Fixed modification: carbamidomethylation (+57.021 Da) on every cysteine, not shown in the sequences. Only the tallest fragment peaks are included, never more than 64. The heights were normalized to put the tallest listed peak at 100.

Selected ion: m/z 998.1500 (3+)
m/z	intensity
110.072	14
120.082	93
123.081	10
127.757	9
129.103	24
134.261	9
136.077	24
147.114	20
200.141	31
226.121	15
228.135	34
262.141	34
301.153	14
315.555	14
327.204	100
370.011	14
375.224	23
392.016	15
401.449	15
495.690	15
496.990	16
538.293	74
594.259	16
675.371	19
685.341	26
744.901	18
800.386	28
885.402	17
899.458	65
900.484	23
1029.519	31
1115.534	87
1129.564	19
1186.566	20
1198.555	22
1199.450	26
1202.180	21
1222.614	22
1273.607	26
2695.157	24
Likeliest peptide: NLVWTSGISALDGEFQSASEVDFYIDK via the M+1 peak (confidence 50%); or NLVWTSGISALDGEFQ[+0.9840]SASEVDFYIDK (confidence 40%)
Deamidation and a 13C precursor both add about 1 Da.
From protein: Eukaryotic translation initiation factor 3 subunit L (EIF3L, Q9Y262)
Location: 499-525
Species: Homo sapiens
Annotation (first sequence):
immonium F 120.082
y1-H2O 129.103
immonium Y 136.077
y1 147.114
a2 200.141
b2 228.135
y2 262.141
b3 327.204
y3 375.224
y4 538.293
y6 800.386
y7 899.458
y9 1115.534
y10 1186.566
y11 1273.607

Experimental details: Source organism: Homo sapiens. Proteolysis: trypsin. Fragmentation was done with HCD.